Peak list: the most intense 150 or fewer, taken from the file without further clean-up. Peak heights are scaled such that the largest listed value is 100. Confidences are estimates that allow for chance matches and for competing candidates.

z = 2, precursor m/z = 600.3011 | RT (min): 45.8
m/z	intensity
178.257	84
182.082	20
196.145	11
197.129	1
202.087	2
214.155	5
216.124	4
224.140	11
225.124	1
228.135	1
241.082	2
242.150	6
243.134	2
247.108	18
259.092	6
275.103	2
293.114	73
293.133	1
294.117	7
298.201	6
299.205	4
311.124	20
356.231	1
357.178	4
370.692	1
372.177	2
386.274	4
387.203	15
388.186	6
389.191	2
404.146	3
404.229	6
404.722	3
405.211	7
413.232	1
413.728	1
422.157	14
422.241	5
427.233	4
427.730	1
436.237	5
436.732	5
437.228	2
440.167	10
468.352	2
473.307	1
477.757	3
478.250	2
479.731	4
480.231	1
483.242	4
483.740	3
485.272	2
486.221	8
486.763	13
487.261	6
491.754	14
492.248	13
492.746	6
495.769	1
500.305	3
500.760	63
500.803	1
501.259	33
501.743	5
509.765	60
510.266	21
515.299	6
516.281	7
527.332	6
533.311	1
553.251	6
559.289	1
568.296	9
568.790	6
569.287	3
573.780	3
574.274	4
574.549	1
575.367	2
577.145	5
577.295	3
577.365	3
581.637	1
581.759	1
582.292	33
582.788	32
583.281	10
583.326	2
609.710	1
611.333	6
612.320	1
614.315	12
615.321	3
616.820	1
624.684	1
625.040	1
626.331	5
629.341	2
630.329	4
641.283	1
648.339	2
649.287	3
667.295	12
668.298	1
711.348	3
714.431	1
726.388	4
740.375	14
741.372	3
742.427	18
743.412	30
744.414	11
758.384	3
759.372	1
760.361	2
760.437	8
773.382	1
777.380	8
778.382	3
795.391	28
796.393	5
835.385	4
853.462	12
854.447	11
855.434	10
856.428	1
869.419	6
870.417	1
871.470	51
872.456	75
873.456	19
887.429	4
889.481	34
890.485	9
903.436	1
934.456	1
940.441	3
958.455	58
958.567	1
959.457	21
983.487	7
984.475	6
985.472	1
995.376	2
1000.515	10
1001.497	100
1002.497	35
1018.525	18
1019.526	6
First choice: QLYKNLEEY
ID confidence: near certain
Mods: none
Formula: C55H82N12O18
Calculated monoisotopic mass: 1198.5870 Da
Precursor mass error: +0.5 ppm
Bonds covered: 7 of 8
From protein: Arf-GAP with Rho-GAP domain, ANK repeat and PH domain-containing protein 1 (ARAP1, Q96P48)
Protein positions: 466-474
Species: Homo sapiens
Neutral mass: 1198.588 Da
Matched peaks: 182.082 y1 | 214.155 a2 | 224.140 b2-H2O | 225.124 b2-NH3 | 228.135 NL internal | 241.082 EE-H2O internal | 242.150 b2 | 243.134 LE internal | 259.092 EE internal | 293.114 y2-H2O | 294.117 y2-H2O isotope | 311.124 y2 | 356.231 KNL internal | 357.178 NLE internal | 372.177 LEE internal | 387.203 b3-H2O | 388.186 b3-NH3 | 389.191 b3-NH3 isotope | 405.211 b3 | 422.157 y3-H2O | 436.237 b7-H2O++ | 436.732 b7-NH3++ | 440.167 y3 | 479.731 y7++ | 480.231 y7++ isotope | 485.272 KNLE internal | 486.221 NLEE internal | 500.760 b8-H2O++ | 501.259 b8-H2O++ isotope | 509.765 b8++ | 510.266 b8++ isotope | 515.299 b4-H2O | 516.281 b4-NH3 | 533.311 b4 | 553.251 y4 | 629.341 b5-H2O | 630.329 b5-NH3 | 649.287 y5-H2O | 667.295 y5 | 668.298 y5 isotope | 742.427 b6-H2O | 743.412 b6-NH3 | 744.414 b6-NH3 isotope | 760.437 b6 | 777.380 y6-H2O | 778.382 y6-H2O isotope | 795.391 y6 | 796.393 y6 isotope | 871.470 b7-H2O | 872.456 b7-NH3 | 873.456 b7-NH3 isotope | 889.481 b7 | 890.485 b7 isotope | 940.441 y7-H2O | 958.455 y7 | 959.457 y7 isotope | 1000.515 b8-H2O | 1001.497 b8-NH3 | 1002.497 b8-NH3 isotope | 1018.525 b8 | 1019.526 b8 isotope

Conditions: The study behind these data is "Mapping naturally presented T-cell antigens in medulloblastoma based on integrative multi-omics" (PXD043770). The sample comes from Homo sapiens. The sample: material: brain tumor tissue; clinical group: medulloblastoma; extract: HLA class I immunoprecipitation (W6/32). Protease treatment was omitted before the peptides were measured. Setup: Orbitrap Fusion Lumos, CID.